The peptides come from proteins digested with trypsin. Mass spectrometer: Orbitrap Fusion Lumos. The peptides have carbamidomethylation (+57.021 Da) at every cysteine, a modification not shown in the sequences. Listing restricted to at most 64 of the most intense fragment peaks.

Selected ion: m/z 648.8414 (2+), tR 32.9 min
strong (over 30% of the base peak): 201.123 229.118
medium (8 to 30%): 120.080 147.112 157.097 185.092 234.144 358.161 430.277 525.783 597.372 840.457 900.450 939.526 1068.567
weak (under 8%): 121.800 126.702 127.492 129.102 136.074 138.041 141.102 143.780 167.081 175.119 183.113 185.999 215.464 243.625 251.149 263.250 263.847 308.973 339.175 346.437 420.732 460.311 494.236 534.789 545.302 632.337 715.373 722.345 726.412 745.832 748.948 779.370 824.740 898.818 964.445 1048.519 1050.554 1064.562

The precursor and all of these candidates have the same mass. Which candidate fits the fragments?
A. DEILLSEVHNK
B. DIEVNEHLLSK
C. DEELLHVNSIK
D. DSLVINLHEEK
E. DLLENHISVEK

Candidate B.

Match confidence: 99%
Peaks accounted for:
| m/z | ion |
|---|---|
| 129.10 | y1-H2O+ |
| 147.11 | y1+ |
| 201.12 | a2+ |
| 229.12 | b2+ |
| 234.14 | y2+ |
| 251.15 | int. HL |
| 358.16 | b3+ |
| 420.73 | y7++ |
| 460.31 | y4+ |
| 494.24 | int. NEHL |
| 525.78 | y9-H2O++ |
| 534.79 | y9++ |
| 597.37 | y5+ |
| 726.41 | y6+ |
| 840.46 | y7+ |
| 939.53 | y8+ |
| 1050.55 | y9-H2O+ |
| 1068.57 | y9+ |